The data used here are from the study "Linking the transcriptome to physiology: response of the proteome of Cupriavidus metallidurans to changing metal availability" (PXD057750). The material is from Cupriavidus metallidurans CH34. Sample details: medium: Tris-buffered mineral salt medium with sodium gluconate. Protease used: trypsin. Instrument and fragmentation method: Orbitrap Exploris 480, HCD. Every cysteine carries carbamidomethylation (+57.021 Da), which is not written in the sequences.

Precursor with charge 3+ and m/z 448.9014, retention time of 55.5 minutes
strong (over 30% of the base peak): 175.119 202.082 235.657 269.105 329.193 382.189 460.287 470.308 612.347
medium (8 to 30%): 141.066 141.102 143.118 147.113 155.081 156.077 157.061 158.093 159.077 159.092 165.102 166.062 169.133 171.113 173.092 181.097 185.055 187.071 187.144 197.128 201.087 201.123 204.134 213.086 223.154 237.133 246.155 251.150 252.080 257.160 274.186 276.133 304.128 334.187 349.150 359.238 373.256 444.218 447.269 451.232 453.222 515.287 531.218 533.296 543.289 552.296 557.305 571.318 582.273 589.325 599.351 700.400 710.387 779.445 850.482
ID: SNFQAPTEPVVR (confidence 0.99)
Theoretical neutral mass: 1343.6834 Da
Precursor mass error: -0.7 ppm
Bonds covered: 8 of 11
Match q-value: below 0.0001
Protein match: Translation initiation factor IF-2 (infB, Q1LLR6)
Taxon: Cupriavidus metallidurans
Precursor neutral mass: 1343.682 Da
Residues whose order the peaks leave open: S1-N2, Q4-P6
Fragment assignments: 470.308 is y4, 175.119 is y1, 202.082 is b2, 235.657 is y4++, 274.186 is y2, 373.256 is y3, 158.093 is y1-NH3, 349.150 is b3, 185.055 is b2-NH3, 700.400 is y6, 257.160 is y2-NH3, 599.351 is y5, 779.445 is y7-H2O, 531.218 is b5-NH3, 850.482 is y8-H2O